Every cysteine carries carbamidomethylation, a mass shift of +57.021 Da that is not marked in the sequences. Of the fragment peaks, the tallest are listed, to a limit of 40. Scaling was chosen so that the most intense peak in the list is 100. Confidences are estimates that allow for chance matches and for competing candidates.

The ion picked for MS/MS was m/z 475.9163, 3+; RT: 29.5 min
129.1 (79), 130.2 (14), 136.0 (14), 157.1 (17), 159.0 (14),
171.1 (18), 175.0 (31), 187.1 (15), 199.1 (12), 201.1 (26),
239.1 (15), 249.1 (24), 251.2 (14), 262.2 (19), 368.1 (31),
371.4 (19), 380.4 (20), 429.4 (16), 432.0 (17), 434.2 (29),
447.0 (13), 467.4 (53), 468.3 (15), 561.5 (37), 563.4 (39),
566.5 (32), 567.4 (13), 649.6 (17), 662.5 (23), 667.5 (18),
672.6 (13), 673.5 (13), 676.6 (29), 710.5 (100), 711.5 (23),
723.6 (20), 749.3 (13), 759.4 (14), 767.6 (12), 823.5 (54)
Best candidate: THEVVTPTSGLER
Chance of being right: 99%
Modifications: none | Elemental formula: C60H100N18O22 | Calculated mass: 1424.7260 Da | Mass error: +0.8 ppm | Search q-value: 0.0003 | Measured neutral mass: 1424.727 Da
Marked peaks:
239.1,b2
371.4,y7-H2O²⁺
380.4,y7²⁺
467.4,b4
468.3,b4 M+1
561.5,y5
566.5,b5
567.4,b5 M+1
662.5,y6
667.5,b6
759.4,y7

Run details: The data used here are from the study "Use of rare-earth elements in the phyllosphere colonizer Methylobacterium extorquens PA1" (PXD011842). Sample from Methylorubrum extorquens PA1. Sample details: strain: PA1; material: bacterial cells. The digestion used trypsin. Data were collected with HCD fragmentation on Orbitrap Fusion. Fragment m/z values are accurate only to about 0.5.